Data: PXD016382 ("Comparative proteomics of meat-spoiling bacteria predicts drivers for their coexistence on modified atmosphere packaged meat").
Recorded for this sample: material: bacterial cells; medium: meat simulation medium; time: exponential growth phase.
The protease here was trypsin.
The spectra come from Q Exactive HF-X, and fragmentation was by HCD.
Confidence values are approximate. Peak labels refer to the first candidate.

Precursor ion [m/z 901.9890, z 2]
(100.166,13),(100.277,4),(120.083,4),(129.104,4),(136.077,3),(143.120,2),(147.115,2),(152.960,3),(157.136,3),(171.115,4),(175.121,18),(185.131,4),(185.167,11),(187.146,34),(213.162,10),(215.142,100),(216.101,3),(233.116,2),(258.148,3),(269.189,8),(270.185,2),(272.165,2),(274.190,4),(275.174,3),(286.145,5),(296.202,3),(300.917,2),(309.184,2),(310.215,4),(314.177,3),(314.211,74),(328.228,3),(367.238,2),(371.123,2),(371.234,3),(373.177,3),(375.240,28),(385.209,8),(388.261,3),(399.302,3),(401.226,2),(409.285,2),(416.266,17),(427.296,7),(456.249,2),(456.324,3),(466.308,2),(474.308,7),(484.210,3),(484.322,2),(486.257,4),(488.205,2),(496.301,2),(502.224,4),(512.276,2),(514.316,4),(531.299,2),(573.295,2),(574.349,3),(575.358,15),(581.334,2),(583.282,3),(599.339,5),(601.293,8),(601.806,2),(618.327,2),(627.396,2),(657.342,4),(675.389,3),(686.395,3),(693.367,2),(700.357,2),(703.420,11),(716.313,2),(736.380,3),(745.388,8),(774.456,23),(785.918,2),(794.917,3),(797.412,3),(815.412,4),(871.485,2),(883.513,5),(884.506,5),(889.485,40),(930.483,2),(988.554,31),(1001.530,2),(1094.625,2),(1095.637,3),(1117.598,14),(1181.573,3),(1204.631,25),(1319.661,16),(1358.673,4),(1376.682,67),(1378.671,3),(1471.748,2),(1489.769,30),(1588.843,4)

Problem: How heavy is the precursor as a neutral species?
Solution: First m/z − 1.00728, then × 2: 1801.963 Da.

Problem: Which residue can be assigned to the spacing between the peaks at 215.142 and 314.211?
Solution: That is a gap of 99.069, so it matches valine (V) (residue mass 99.068).

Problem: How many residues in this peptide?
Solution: Its length is 17 residues.

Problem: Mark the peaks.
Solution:
mz,ion
175.121,y1
274.190,y2
375.240,y3
474.308,y4
575.358,y5
703.420,y6
774.456,y7
889.485,y8
988.554,y9
1117.598,y10
1204.631,y11
1319.661,y12
1376.682,y13
1489.769,y14
745.388,y14²⁺
1588.843,y15
794.917,y15²⁺
215.142,b2
314.211,b3
427.296,b4
484.322,b5
686.395,y6-NH3
1358.673,y13-H2O
1471.748,y14-H2O
736.380,y14-H2O²⁺
785.918,y15-H2O²⁺
296.202,b3-H2O
409.285,b4-H2O
466.308,b5-H2O
581.334,b6-H2O
797.412,b8-H2O
187.146,a2
399.302,a4
456.324,a5
143.120,internal LG-CO
171.115,internal LG
185.167,internal LV-CO
213.162,internal LV
270.185,internal VLG
286.145,internal LGD
373.177,internal LGDS

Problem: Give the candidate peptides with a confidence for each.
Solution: TLVLGDSEVDAQTVTVR
Confidence in the match: almost certain, 99%

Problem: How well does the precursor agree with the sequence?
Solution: Using the theoretical m/z of 901.9784, one obtains an error of +11.8 ppm.